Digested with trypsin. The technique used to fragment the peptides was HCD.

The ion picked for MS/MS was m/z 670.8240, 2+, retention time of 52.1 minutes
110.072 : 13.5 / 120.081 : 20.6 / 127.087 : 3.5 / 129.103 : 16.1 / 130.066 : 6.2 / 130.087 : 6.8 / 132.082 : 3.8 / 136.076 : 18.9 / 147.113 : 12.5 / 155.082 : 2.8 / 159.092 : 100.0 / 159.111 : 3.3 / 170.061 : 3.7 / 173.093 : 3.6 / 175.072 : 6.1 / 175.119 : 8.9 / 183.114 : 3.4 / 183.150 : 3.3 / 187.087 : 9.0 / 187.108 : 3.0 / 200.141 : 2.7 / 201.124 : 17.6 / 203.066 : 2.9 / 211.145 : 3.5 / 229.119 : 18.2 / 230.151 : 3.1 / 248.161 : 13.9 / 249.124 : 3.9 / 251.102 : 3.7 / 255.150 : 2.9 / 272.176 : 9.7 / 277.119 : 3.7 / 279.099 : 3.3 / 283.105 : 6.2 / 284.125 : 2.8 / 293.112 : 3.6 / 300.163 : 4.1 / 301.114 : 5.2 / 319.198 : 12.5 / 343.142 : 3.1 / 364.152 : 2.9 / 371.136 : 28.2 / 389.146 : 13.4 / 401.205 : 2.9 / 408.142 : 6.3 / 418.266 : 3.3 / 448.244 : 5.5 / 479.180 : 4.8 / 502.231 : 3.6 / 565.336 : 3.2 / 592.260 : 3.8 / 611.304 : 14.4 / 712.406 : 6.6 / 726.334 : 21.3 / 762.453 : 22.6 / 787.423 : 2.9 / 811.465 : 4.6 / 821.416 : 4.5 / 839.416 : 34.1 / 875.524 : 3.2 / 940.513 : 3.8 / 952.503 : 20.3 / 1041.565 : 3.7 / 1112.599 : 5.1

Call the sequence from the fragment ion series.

The precursor ion (m/z 670.8240, charge 2+) has a neutral mass of 1339.633 Da.

Beginning at water plus a proton (19.018), read the y ions from the C-terminus:
y1 147.113: +128.095 = K
y2 248.161: +101.048 = T
y3 319.198: +71.037 = A
y4 448.244: +129.046 = E
y5 611.304: +163.060 = Y
y6 726.334: +115.030 = D
y7 839.416: +113.082 = L/I
y8 952.503: +113.087 = L/I
End of the y ladder to MH+: 388.14 = a gap, left open

b ladder, read from the N-terminal end, beginning with a proton (1.007):
b2 203.066: +202.059 = possibly A + M, or C + V, or D + S (order not shown)
b3 389.146: +186.080 = W
b4 502.231: +113.085 = L/I

That gives <202.059>WLLDYEATK; these steps do not settle the rest. L stands for leucine or isoleucine, which have the same mass.

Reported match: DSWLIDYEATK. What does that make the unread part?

Gap 202.059 -> DS (202.059)
Peptide mass: 1339.630 Da (calculated).

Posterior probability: 0.99
Peak identities: 129.103 [y1-H2O]; 130.087 [y1-NH3]; 136.076 [immonium Y]; 147.113 [y1]; 155.082 [int(AT-H2O)]; 159.092 [immonium W]; 173.093 [int(AT)]; 175.072 [a2]; 203.066 [b2]; 230.151 [y2-H2O]; 248.161 [y2]; 251.102 [int(DY-CO)]; 279.099 [int(DY)]; 293.112 [int(YE)]; 319.198 [y3]; 364.152 [int(YEA)]; 371.136 [b3-H2O]; 389.146 [b3]; 408.142 [int(DYE)]; 448.244 [y4]; 479.180 [int(DYEA)]; 502.231 [b4]; 611.304 [y5]; 726.334 [y6]; 839.416 [y7]; 952.503 [y8]
Probably co-isolated: VEATEVFFAVTK/2 at m/z 670.86, with 229.119 [b2]; 401.205 [b4]; 418.266 [y4]; 565.336 [y5]; 712.406 [y6]; 940.513 [y8]; 1041.565 [y9]; 1112.599 [y10]